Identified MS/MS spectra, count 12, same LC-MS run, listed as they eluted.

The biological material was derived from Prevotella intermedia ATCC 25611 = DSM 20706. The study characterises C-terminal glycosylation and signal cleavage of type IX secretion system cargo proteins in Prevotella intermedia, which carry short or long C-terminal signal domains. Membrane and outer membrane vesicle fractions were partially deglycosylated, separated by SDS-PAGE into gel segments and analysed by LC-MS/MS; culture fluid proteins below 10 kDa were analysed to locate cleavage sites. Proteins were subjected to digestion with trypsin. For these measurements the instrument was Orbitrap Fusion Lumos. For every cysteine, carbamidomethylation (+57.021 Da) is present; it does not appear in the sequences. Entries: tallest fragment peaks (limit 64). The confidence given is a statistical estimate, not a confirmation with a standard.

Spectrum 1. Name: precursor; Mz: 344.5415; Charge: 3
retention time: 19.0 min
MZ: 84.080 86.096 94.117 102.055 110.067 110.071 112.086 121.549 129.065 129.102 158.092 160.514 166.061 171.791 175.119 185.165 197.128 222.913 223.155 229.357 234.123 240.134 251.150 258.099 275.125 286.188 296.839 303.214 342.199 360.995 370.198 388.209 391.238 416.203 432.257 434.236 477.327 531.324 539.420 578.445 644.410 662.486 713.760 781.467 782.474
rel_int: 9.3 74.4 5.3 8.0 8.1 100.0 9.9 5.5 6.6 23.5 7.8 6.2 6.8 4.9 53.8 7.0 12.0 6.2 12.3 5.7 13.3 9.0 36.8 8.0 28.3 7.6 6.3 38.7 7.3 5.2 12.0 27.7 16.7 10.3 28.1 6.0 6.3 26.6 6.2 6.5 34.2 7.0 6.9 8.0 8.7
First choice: LHHLVEKR, confident
Ions assigned:
m/z 84.080: imm(K-NH3)
m/z 86.096: imm(L/I)
m/z 102.055: imm(E)
m/z 110.071: imm(H)
m/z 112.086: imm(R-NH3)
m/z 158.092: y1-NH3
m/z 175.119: y1
m/z 223.155: a2
m/z 251.150: b2
m/z 275.125: int. HH
m/z 286.188: y2-NH3
m/z 303.214: y2
m/z 342.199: int. LVE
m/z 370.198: b3-H2O
m/z 388.209: b3
m/z 391.238: y6++
m/z 432.257: y3
m/z 531.324: y4
m/z 644.410: y5
m/z 781.467: y6

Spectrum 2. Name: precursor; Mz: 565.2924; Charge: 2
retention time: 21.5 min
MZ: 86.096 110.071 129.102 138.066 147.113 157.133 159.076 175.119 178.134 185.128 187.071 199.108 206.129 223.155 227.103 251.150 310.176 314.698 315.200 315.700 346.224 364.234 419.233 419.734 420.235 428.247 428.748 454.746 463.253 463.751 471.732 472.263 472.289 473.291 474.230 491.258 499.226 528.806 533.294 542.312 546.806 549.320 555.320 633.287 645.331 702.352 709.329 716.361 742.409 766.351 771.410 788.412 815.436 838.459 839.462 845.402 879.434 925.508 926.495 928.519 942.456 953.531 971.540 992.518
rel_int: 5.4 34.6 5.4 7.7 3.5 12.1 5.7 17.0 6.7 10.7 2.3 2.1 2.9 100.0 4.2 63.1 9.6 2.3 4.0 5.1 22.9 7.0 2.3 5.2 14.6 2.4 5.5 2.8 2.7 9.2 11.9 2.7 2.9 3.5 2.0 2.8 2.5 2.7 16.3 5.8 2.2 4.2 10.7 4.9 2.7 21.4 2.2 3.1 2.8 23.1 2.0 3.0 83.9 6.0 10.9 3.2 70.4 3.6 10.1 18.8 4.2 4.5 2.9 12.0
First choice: HILGAM(ox)TTNR, confident
Ions assigned:
m/z 86.096: imm(L/I)
m/z 110.071: imm(H)
m/z 175.119: y1
m/z 223.155: a2
m/z 251.150: b2
m/z 346.224: b3-H2O
m/z 364.234: b3
m/z 474.230: y4-NH3
m/z 491.258: y4
m/z 533.294: precursor-CH4SO++
m/z 645.331: y6-CH4SO
m/z 702.352: y7-CH4SO
m/z 709.329: y6
m/z 766.351: y7
m/z 815.436: y8-CH4SO
m/z 879.434: y8
m/z 928.519: y9-CH4SO
m/z 992.518: y9

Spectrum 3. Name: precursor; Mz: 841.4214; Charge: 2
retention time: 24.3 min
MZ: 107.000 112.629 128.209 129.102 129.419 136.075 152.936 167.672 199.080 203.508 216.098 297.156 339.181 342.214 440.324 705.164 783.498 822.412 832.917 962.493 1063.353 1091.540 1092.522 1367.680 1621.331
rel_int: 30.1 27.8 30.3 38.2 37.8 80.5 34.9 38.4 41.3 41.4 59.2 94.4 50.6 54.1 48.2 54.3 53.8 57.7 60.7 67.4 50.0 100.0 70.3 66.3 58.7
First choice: QSVYIETNKVDNSGK, fairly confident
Ions assigned:
m/z 129.102: y1-H2O
m/z 136.075: imm(Y)
m/z 216.098: b2
m/z 297.156: b3-H2O
m/z 342.214: int. NKV
m/z 832.917: precursor-NH3++
m/z 962.493: y9
m/z 1091.540: y10
m/z 1367.680: y12

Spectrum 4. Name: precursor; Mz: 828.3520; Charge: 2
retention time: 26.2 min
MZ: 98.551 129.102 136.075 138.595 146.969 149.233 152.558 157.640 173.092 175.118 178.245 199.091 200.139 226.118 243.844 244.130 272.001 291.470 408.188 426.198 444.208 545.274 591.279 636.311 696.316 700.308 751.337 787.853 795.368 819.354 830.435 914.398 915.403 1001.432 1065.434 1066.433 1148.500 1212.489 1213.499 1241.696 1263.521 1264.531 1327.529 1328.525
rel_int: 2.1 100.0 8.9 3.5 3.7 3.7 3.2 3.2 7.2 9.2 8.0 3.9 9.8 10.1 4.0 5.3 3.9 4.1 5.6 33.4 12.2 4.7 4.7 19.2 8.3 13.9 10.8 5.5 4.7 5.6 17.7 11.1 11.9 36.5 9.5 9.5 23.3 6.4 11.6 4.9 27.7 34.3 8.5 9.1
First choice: EAKDFSYDNM(ox)YTR, fairly confident
Ions assigned:
m/z 136.075: imm(Y)
m/z 173.092: a2
m/z 175.118: y1
m/z 426.198: b4-H2O
m/z 444.208: b4
m/z 591.279: b5
m/z 636.311: y5-CH4SO
m/z 700.308: y5
m/z 751.337: y6-CH4SO
m/z 819.354: precursor-H2O++
m/z 914.398: y7-CH4SO
m/z 915.403: y7-CH4SO iso1
m/z 1001.432: y8-CH4SO
m/z 1065.434: y8
m/z 1066.433: y8 iso1
m/z 1148.500: y9-CH4SO
m/z 1212.489: y9
m/z 1263.521: y10-CH4SO
m/z 1264.531: y10-CH4SO iso1
m/z 1327.529: y10
m/z 1328.525: y10 iso1

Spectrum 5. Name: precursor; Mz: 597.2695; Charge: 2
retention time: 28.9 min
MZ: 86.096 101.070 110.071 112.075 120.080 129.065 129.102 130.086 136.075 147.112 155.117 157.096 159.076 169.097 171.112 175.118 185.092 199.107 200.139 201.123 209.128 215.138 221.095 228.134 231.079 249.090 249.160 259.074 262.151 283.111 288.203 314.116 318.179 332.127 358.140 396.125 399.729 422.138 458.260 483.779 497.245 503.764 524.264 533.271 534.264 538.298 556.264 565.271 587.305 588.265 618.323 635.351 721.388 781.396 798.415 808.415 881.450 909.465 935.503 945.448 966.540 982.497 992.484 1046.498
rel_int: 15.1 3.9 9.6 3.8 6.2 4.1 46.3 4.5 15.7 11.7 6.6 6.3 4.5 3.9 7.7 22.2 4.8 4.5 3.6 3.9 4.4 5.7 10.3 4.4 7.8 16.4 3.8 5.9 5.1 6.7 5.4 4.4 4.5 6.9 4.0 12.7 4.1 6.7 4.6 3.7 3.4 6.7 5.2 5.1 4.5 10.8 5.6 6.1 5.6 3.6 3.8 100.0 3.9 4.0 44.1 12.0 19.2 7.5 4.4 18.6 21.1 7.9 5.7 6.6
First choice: M(ox)TM(ox)YPSYIR, confident
Ions assigned:
m/z 86.096: imm(L/I)
m/z 136.075: imm(Y)
m/z 175.118: y1
m/z 185.092: b2-CH4SO
m/z 221.095: a2
m/z 231.079: b2-H2O
m/z 249.090: b2
m/z 288.203: y2
m/z 318.179: y5++
m/z 332.127: b3-CH4SO
m/z 396.125: b3
m/z 538.298: y4
m/z 565.271: precursor-CH4SO++
m/z 588.265: precursor-H2O++
m/z 618.323: y5-NH3
m/z 635.351: y5
m/z 798.415: y6
m/z 881.450: y7-CH4SO
m/z 945.448: y7
m/z 982.497: y8-CH4SO
m/z 1046.498: y8

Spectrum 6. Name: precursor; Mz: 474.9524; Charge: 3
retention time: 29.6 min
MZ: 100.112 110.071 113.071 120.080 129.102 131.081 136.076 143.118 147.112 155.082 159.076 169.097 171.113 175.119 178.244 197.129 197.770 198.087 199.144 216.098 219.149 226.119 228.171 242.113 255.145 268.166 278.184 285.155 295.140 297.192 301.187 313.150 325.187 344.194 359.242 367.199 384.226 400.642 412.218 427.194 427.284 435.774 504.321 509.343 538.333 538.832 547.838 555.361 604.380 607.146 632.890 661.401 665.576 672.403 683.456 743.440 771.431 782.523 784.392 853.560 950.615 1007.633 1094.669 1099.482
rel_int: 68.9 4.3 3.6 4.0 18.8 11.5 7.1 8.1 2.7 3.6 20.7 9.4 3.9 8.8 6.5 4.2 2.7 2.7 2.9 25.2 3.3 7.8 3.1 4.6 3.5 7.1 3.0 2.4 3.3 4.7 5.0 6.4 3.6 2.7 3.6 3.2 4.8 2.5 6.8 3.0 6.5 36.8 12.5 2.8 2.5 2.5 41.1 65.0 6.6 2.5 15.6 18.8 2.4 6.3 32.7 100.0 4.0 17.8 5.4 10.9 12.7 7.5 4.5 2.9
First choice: TGGLSGPAVKPVALR, confident
Ions assigned:
m/z 131.081: a2
m/z 143.118: int. GL-CO
m/z 155.082: int. GP
m/z 159.076: b2
m/z 169.097: int. PA
m/z 171.113: int. GL
m/z 175.119: y1
m/z 197.129: int. PV
m/z 198.087: b3-H2O
m/z 216.098: b3
m/z 226.119: int. GPA
m/z 228.171: int. VK
m/z 242.113: int. SGP
m/z 268.166: int. PAV
m/z 278.184: y5++
m/z 313.150: int. SGPA
m/z 325.187: int. GPAV
m/z 359.242: y3
m/z 427.284: y8++
m/z 504.321: y10++
m/z 538.333: y5-NH3
m/z 538.832: y11-H2O++
m/z 547.838: y11++
m/z 555.361: y5
m/z 604.380: y12++
m/z 632.890: y13++
m/z 661.401: y14++
m/z 683.456: y6
m/z 782.523: y7
m/z 853.560: y8
m/z 950.615: y9
m/z 1007.633: y10
m/z 1094.669: y11

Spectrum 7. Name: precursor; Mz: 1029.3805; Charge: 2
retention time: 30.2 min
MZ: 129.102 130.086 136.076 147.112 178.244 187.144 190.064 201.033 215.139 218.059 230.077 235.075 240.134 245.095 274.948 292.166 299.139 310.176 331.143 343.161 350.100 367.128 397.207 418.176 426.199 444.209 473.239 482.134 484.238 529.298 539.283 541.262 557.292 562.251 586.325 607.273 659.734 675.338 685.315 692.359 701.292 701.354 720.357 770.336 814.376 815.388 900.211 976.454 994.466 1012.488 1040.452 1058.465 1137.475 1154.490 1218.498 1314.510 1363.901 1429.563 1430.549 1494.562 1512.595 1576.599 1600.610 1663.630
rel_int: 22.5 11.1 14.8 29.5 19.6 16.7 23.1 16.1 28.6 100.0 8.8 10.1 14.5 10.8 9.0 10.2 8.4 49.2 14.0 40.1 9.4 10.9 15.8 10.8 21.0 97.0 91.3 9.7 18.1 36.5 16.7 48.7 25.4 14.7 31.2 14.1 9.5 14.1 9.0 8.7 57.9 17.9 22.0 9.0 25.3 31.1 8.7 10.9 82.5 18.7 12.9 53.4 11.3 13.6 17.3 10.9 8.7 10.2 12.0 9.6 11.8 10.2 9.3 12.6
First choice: GCISM(ox)DCCPM(ox)LCGSSYK, confident
Ions assigned:
m/z 129.102: y1-H2O
m/z 130.086: y1-NH3
m/z 136.076: imm(Y)
m/z 147.112: y1
m/z 190.064: a2
m/z 218.059: b2
m/z 292.166: y2-H2O
m/z 310.176: y2
m/z 331.143: b3
m/z 350.100: int. SM(ox)D
m/z 397.207: y3
m/z 418.176: b4
m/z 484.238: y4
m/z 541.262: y5
m/z 701.292: y6
m/z 814.376: y7
m/z 994.466: y9-CH4SO
m/z 1040.452: y9-H2O
m/z 1058.465: y9
m/z 1154.490: y10-CH4SO
m/z 1218.498: y10
m/z 1429.563: y12-CH4SO
m/z 1663.630: y14-CH4SO

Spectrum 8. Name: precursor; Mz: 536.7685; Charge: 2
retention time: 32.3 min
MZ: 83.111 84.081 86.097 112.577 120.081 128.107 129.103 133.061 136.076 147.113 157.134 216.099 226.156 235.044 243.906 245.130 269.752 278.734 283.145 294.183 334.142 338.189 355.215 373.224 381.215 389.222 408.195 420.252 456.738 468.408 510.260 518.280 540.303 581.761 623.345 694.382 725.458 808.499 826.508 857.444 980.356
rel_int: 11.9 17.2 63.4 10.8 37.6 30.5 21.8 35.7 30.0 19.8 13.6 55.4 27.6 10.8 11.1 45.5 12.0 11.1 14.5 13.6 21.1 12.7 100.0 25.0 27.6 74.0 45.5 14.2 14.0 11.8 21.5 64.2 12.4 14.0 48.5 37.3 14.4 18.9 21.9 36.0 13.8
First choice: TNYALESFK, confident
Ions assigned:
m/z 84.081: imm(K-NH3)
m/z 86.097: imm(L/I)
m/z 120.081: imm(F)
m/z 129.103: y1-H2O
m/z 136.076: imm(Y)
m/z 147.113: y1
m/z 216.099: b2
m/z 294.183: y2
m/z 381.215: y3
m/z 510.260: y4
m/z 623.345: y5
m/z 694.382: y6
m/z 857.444: y7

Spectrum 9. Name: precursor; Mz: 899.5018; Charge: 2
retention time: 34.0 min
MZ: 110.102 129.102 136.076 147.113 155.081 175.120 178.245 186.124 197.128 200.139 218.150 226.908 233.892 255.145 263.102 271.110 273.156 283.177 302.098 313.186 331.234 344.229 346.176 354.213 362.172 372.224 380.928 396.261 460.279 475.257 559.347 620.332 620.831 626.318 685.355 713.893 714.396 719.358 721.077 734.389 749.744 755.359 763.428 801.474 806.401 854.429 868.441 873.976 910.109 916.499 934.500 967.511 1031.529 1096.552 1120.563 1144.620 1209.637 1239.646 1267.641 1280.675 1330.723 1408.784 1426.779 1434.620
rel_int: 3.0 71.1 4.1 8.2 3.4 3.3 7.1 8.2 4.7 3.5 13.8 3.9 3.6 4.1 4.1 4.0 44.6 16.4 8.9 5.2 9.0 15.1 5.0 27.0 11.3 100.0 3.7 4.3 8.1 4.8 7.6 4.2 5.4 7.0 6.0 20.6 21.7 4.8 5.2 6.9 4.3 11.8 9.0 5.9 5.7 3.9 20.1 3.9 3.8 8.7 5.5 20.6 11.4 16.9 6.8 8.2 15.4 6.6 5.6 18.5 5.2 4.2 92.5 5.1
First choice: SGKVPGKIDDEIVELAK, confident
Ions assigned:
m/z 129.102: y1-H2O
m/z 147.113: y1
m/z 155.081: int. PG
m/z 186.124: int. GK
m/z 197.128: int. VP
m/z 200.139: y2-H2O
m/z 218.150: y2
m/z 255.145: b3-H2O
m/z 273.156: b3
m/z 283.177: int. PGK
m/z 331.234: y3
m/z 344.229: a4
m/z 354.213: b4-H2O
m/z 372.224: b4
m/z 396.261: int. PGKI
m/z 460.279: y4
m/z 559.347: y5
m/z 620.332: b12++
m/z 620.831: b12++ iso1
m/z 626.318: int. PGKIDD
m/z 713.893: y13++
m/z 714.396: y13++ iso1
m/z 734.389: b14++
m/z 763.428: y14++
m/z 801.474: y7
m/z 916.499: y8
m/z 1031.529: y9
m/z 1144.620: y10
m/z 1426.779: y13

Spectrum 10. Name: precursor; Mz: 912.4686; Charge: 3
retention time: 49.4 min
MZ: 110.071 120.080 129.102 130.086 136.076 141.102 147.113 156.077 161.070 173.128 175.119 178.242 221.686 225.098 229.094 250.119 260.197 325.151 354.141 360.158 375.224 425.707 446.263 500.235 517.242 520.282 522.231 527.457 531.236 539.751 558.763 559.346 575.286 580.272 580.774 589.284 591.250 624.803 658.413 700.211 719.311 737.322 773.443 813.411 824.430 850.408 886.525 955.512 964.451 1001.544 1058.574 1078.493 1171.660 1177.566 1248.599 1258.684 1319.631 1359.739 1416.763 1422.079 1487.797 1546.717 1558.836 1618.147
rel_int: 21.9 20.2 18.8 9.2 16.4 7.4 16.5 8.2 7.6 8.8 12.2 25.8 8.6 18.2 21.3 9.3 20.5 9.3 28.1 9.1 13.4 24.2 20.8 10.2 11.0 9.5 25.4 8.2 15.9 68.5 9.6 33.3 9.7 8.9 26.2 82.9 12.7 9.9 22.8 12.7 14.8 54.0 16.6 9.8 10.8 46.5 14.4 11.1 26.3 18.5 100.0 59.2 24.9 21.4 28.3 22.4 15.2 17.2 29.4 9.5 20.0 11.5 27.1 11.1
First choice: HSEPASQINNVAAGTSLGDLDVLADLK, confident
Ions assigned:
m/z 110.071: imm(H)
m/z 129.102: y1-H2O
m/z 130.086: y1-NH3
m/z 147.113: y1
m/z 225.098: b2
m/z 229.094: int. NN
m/z 260.197: y2
m/z 354.141: b3
m/z 360.158: b7-H2O++
m/z 375.224: y3
m/z 425.707: b8++
m/z 446.263: y4
m/z 522.231: b5
m/z 531.236: b10-NH3++
m/z 539.751: b10++
m/z 559.346: y5
m/z 580.774: b11-NH3++
m/z 589.284: b11++
m/z 591.250: b6-H2O
m/z 624.803: b12++
m/z 658.413: y6
m/z 719.311: b7-H2O
m/z 737.322: b7
m/z 773.443: y7
m/z 850.408: b8
m/z 886.525: y8
m/z 964.451: b9
m/z 1001.544: y9
m/z 1058.574: y10
m/z 1078.493: b10
m/z 1171.660: y11
m/z 1177.566: b11
m/z 1248.599: b12
m/z 1258.684: y12
m/z 1319.631: b13
m/z 1359.739: y13
m/z 1416.763: y14
m/z 1487.797: y15
m/z 1546.717: b16-H2O
m/z 1558.836: y16

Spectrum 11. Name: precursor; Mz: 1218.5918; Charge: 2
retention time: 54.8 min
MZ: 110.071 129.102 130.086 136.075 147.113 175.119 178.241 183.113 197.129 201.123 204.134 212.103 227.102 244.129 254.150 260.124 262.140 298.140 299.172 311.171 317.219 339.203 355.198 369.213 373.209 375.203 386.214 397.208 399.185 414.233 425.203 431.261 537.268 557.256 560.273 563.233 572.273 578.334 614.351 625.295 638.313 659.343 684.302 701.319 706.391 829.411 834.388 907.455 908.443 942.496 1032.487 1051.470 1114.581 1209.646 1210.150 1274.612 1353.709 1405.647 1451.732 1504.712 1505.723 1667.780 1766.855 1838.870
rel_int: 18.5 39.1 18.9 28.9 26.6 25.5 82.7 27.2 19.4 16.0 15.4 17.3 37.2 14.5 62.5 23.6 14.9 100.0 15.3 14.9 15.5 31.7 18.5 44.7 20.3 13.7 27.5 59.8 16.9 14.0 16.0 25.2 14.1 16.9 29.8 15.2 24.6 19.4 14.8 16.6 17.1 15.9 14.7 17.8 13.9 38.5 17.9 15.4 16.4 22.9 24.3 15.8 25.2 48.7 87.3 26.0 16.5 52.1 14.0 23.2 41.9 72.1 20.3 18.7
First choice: ISATPEAVYVMCTAIKEFYDK, confident
Ions assigned:
m/z 129.102: y1-H2O
m/z 130.086: y1-NH3
m/z 136.075: imm(Y)
m/z 147.113: y1
m/z 183.113: b2-H2O
m/z 201.123: b2
m/z 244.129: y2-H2O
m/z 254.150: b3-H2O
m/z 260.124: int. SAT
m/z 262.140: y2
m/z 298.140: int. PEA
m/z 355.198: b4-H2O
m/z 373.209: b4
m/z 397.208: int. PEAV
m/z 399.185: int. ATPE
m/z 425.203: y3
m/z 560.273: int. PEAVY
m/z 572.273: y4
m/z 659.343: int. PEAVYV
m/z 701.319: y5
m/z 829.411: y6
m/z 834.388: y13++
m/z 942.496: y7
m/z 1032.487: y17++
m/z 1114.581: y9
m/z 1274.612: y10
m/z 1405.647: y11
m/z 1504.712: y12
m/z 1505.723: y12 iso1
m/z 1667.780: y13
m/z 1766.855: y14

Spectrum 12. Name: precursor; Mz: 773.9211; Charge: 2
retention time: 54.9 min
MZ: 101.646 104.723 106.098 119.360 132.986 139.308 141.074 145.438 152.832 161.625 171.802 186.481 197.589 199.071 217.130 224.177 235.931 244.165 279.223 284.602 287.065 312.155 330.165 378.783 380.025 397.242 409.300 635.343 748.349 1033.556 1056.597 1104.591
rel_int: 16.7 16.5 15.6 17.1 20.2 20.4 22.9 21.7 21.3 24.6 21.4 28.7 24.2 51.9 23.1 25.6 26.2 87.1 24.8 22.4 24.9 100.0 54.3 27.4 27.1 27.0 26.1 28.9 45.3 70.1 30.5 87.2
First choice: ESLIAGDIIDYLPK, fairly confident
Ions assigned:
m/z 199.071: b2-H2O
m/z 244.165: y2
m/z 312.155: b3-H2O
m/z 330.165: b3
m/z 635.343: y5
m/z 1033.556: y9
m/z 1104.591: y10